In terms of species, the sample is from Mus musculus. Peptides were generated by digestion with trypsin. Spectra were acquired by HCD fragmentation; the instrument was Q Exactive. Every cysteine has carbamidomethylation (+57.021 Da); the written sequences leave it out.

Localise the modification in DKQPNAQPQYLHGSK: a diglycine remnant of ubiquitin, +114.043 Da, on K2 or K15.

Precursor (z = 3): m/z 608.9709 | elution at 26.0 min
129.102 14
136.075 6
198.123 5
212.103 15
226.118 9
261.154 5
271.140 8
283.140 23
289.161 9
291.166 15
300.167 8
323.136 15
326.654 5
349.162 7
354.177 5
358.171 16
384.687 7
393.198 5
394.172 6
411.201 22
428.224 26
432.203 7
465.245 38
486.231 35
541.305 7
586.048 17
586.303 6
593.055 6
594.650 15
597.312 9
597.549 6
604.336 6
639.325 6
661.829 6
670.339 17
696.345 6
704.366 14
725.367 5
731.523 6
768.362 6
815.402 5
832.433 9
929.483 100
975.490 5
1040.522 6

What is seen for y8++ at 465.245, b3 at 486.231 and y8 at 929.483 fits K2 and does not fit K15. site: K2 | peptide: DK(gg)QPNAQPQYLHGSK.

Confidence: high, 99%
Peak assignments: y1-H2O 129.102, imm Y 136.075, int. QP-CO 198.123, int. PN 212.103, int. QP 226.118, b4-H2O++ 283.140, y3 291.166, b5++ 349.162, int. QPQ 354.177, b2 358.171, b6++ 384.687, y4-NH3 411.201, y4 428.224, y8++ 465.245, b3 486.231, y5 541.305, int. PQYLH 639.325, y12-NH3++ 661.829, y12++ 670.339, int. PQYLHG 696.345, y6 704.366, y13-H2O++ 725.367, b6 768.362, y7-NH3 815.402, y7 832.433, y8 929.483, y9-NH3 1040.522